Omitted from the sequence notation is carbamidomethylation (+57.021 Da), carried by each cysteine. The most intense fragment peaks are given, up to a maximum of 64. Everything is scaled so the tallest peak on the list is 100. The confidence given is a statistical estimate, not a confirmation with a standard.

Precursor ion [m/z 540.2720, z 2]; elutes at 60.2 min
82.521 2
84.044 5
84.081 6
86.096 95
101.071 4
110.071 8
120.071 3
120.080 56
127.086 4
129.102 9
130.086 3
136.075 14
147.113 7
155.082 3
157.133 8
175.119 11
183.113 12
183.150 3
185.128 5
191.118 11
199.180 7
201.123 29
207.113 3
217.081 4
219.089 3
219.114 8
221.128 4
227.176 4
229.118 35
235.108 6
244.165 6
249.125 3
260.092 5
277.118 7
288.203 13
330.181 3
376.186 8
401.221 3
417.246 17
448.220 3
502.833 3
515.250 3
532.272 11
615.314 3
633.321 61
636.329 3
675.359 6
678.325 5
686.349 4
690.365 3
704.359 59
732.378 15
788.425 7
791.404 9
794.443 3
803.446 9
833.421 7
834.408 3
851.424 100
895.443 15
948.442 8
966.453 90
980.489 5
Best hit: IDFATDELR - high
Modified residues: none
Formula: C47H74N12O17
Calculated mass: 1078.5295 Da
Error: -0.0 ppm
Share of listed intensity explained: 73%
Backbone bonds with an ion: 8 of 8
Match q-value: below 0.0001
Protein: RNA recognition motif-containing protein (TGME49_283740, S8F870)
Taxon: Toxoplasma gondii
Measured neutral mass: 1078.529 Da
Order taken from the database: none
Fragment annotation:
84.044 Imm-E-H2O
86.096 Imm-L/I
120.080 Imm-F
175.119 y1
191.118 int. FA-CO
201.123 a2
217.081 int. TD
219.114 int. FA
229.118 b2
288.203 y2
376.186 b3
417.246 y3
515.250 y4-NH3
532.272 y4
615.314 y5-H2O
633.321 y5
686.349 y6-H2O
704.359 y6
833.421 y7-H2O
851.424 y7
948.442 y8-H2O
966.453 y8

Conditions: The biological source of the sample is Toxoplasma gondii ME49. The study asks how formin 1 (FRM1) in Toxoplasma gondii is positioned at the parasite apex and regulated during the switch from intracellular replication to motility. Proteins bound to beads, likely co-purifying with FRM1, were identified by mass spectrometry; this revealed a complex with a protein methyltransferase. Recorded for this sample: strain: ME49; extract: in-gel tryptic digest. The peptides result from digestion with trypsin. MS used: Orbitrap Eclipse.